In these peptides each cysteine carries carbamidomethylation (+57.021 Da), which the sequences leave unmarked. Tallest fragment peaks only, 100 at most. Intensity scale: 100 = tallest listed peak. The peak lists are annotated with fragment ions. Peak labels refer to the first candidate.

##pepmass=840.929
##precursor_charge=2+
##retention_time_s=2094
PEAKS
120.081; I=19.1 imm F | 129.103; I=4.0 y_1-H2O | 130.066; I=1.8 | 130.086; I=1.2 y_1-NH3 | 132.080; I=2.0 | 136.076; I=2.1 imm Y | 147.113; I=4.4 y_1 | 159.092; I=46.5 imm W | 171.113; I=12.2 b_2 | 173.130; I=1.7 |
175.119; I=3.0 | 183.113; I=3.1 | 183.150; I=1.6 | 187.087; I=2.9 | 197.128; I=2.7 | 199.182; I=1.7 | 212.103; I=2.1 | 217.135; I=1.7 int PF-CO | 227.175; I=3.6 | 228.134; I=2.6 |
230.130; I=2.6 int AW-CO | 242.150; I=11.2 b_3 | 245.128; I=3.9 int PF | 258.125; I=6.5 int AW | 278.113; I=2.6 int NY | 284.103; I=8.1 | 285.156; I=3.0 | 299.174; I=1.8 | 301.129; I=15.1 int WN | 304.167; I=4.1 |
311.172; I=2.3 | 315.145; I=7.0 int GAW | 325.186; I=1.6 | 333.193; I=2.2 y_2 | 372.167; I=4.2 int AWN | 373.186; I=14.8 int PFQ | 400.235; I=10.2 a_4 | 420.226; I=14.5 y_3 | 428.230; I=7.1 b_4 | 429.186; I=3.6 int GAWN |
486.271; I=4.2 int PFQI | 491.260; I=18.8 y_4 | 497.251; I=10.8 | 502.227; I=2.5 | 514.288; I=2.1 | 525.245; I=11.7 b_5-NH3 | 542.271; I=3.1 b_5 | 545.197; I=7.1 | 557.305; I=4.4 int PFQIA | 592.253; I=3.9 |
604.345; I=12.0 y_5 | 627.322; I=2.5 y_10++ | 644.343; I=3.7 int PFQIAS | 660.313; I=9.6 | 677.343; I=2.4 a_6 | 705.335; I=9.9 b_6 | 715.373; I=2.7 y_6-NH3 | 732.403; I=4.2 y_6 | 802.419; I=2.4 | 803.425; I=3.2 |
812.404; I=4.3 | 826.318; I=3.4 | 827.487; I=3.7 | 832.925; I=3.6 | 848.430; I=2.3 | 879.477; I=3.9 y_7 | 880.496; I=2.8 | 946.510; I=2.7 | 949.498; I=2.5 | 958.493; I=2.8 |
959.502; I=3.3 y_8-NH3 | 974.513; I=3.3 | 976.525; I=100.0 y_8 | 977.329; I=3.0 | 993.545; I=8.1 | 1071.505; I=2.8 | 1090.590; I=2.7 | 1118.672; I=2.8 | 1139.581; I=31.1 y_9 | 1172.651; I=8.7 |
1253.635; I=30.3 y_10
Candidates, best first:
1. IGAWNYPFQIASWK (confidence 99%)
Calculated monoisotopic mass: 1679.8460 Da
Intensity explained: 75%
Bond coverage: 12 of 13
Species: Homo sapiens
Neutral mass: 1679.843 Da

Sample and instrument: Species: Homo sapiens. Recorded for this sample: run type: fraction series; strain: Hep3B; material: cells; health: hepatocellular carcinoma; method: Q Exactive, data-dependent LC-MS/MS; fraction: fraction 21. How were the ions fragmented? By HCD.